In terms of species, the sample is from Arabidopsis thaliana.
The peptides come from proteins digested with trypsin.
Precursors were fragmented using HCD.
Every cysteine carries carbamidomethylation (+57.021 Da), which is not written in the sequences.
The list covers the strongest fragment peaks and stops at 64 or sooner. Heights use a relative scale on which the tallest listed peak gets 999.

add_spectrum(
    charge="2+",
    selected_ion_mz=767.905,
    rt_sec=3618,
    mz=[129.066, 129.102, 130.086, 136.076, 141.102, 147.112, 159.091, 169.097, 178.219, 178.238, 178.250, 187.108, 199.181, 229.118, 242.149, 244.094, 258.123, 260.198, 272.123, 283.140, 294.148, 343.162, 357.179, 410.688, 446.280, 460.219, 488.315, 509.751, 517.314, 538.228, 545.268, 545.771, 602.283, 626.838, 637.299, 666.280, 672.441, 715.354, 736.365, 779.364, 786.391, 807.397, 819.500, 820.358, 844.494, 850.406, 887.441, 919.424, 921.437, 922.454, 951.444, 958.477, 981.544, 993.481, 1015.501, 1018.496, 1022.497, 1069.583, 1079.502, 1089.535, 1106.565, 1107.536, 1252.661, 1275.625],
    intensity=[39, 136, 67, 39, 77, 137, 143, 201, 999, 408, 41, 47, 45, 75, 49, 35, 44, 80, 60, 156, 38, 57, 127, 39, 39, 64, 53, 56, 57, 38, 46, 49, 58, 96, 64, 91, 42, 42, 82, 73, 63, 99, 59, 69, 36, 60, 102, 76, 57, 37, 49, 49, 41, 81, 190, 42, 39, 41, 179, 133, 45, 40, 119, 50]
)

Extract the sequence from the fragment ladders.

Precursor m/z 767.905 at 2+ works out to 1533.795 Da neutral mass.

y series, C-terminal end first, starting from the mass of water plus a proton (19.018):
y1 147.112: +128.094 = K
y2 260.198: +113.086 = L/I
y3 446.280: +186.082 = W
y4 517.314: +71.034 = A
y? 844.494: +327.180 = residues not identified by this step
y? 981.544: +137.050 = H
y? 1252.661: +271.117 = maybe D + R; order not shown
End of the y ladder to MH+: 282.14 = residues not identified by this step

The b ladder begins at 1.007 (a proton) and is read from the N-terminus:
b2 169.097: +168.090 = maybe A + P; order not shown
b3 283.140: +114.043 = N
b? 820.358: +537.218 = residues not identified by this step
b? 919.424: +99.066 = V
b? 1018.496: +99.072 = V
b? 1089.535: +71.039 = A
b? 1275.625: +186.090 = W
Going from the last b ion to the whole peptide (MH+ minus water): 241.17 = maybe K + L/I; order not shown

Across the two ladders, b 820.358 to the complement of y 844.494: 129.04 = E

The steps fix [168.090 Da]N[271.117 Da]HEVVAWLK, where a mass stands for residues that they leave open. Any L could be I.

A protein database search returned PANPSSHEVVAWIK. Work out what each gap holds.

PA weighs 168.090, for the gap of 168.090.
PSS weighs 271.117, for the gap of 271.117.
Calculated mass 1533.794 Da; observed 1533.795 Da.

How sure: very high
Fragment annotation:
| m/z | ion |
|---|---|
| 169.097 | b2 |
| 283.140 | b3 |
| 159.091 | W immonium |
| 147.112 | y1 |
| 129.102 | y1-H2O |
| 1089.535 | b11 |
| 1252.661 | y11 |
| 626.838 | y11++ |
| 260.198 | y2 |
| 141.102 | a2 |
| 919.424 | b9 |
| 820.358 | b8 |
| 130.086 | y1-NH3 |
| 460.219 | b9++ |
| 272.123 | int. PSS |
| 517.314 | y4 |
| 509.751 | b10++ |
| 1275.625 | b12 |
| 545.771 | b11++ isotope |
| 545.268 | b11++ |
| 1018.496 | b10 |
| 981.544 | y8 |
| 410.688 | b8++ |
| 446.280 | y3 |
| 538.228 | int. PSSHE |
| 844.494 | y7 |